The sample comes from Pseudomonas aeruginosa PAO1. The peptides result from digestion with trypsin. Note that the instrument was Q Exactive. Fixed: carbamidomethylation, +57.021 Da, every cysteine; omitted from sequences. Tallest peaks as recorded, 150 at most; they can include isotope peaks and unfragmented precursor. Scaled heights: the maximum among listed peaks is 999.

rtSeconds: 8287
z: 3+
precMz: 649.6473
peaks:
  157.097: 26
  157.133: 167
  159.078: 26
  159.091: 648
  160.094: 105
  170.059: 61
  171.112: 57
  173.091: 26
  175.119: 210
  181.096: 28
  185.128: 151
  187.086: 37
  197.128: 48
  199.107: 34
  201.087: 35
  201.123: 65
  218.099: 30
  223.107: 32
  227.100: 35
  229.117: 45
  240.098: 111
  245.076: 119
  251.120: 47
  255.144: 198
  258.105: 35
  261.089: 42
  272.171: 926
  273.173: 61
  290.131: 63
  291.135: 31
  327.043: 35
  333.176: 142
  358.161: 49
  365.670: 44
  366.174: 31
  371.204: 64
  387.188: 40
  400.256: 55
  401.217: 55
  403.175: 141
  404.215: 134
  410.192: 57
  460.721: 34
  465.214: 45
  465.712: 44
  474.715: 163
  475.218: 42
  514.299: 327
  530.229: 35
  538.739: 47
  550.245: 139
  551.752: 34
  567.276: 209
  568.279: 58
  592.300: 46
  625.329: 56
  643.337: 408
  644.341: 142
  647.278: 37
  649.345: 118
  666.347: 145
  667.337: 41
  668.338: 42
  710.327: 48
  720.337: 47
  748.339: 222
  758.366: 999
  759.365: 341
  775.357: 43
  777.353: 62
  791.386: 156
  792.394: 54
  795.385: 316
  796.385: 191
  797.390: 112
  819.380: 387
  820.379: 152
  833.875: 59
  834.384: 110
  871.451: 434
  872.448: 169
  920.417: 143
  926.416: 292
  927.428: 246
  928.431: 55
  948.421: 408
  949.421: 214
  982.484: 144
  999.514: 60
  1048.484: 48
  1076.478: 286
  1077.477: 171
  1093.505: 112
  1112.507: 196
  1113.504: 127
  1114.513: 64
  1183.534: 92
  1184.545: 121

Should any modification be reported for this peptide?
Nope.

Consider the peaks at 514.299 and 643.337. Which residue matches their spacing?
The gap comes to 129.038. The residue that fits is glutamate (E), residue mass 129.043.

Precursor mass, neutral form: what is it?
1945.920 Da, found by subtracting 1.00728 from the m/z and multiplying the difference by 3.

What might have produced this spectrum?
{"MDRFPTAEQLDELEPR": "99%"}

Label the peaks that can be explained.
175.119 -> y1, 272.171 -> y2, 401.217 -> y3, 514.299 -> y4, 643.337 -> y5, 758.366 -> y6, 871.451 -> y7, 999.514 -> y8, 403.175 -> b3, 550.245 -> b4, 748.339 -> b6, 819.380 -> b7, 410.192 -> b7²⁺, 948.421 -> b8, 474.715 -> b8²⁺, 1076.478 -> b9, 538.739 -> b9²⁺, 255.144 -> y2-NH3, 625.329 -> y5-H2O, 982.484 -> y8-NH3, 365.670 -> b6-H2O²⁺, 530.229 -> b9-NH3²⁺, 791.386 -> a7, 1048.484 -> a9, 171.112 -> int PT-CO, 173.091 -> int TA, 181.096 -> int PT-H2O, 199.107 -> int PT, 201.087 -> int AE, 201.123 -> int LD-CO, 227.100 -> int EP, 229.117 -> int LD, 245.076 -> int DE, 358.161 -> int LDE, 273.173 -> y2 iso1, 366.174 -> b6-H2O²⁺ iso1, 475.218 -> b8²⁺ iso1, 644.341 -> y5 iso1, 759.365 -> y6 iso1, 792.394 -> a7 iso1, 820.379 -> b7 iso1, 872.448 -> y7 iso1, 949.421 -> b8 iso1, 1077.477 -> b9 iso1

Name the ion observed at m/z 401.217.
m/z 401.217, ion y3, the last 3 residues (EPR), charge 1+.